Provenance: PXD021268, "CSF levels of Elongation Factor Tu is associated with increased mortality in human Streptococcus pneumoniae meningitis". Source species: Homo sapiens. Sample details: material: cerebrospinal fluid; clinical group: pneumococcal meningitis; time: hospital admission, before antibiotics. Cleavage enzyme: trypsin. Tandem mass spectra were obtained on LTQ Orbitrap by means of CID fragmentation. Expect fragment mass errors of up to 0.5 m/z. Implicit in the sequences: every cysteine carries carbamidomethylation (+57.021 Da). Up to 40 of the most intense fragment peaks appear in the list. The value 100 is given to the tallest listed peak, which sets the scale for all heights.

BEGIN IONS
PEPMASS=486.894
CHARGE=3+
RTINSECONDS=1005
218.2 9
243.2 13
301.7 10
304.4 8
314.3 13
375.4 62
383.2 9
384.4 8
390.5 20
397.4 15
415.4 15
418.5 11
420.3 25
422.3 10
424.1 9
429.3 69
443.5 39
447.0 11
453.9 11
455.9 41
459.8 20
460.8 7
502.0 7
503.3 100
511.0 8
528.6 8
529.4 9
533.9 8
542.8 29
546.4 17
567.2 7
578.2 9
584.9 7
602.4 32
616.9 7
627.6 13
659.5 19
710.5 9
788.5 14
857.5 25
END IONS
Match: ILHSGSDM(ox)VQAER - confident, 99%
Monoisotopic mass: 1457.6933 Da | Matched intensity: 51% | Cleavages seen: 6 of 12 | Protein's organism: Homo sapiens | Specificity: one end was not made by the enzyme
Assignments:
y4 503.3
b8++ 429.3
y3 or y6++ 375.4
y5 602.4
b10++ 542.8
b8-H2O++ 420.3
b8 857.5
y5++ 301.7
b7 710.5
b11++ 578.2
y2 304.4
b10-H2O++ 533.9
y11++ 616.9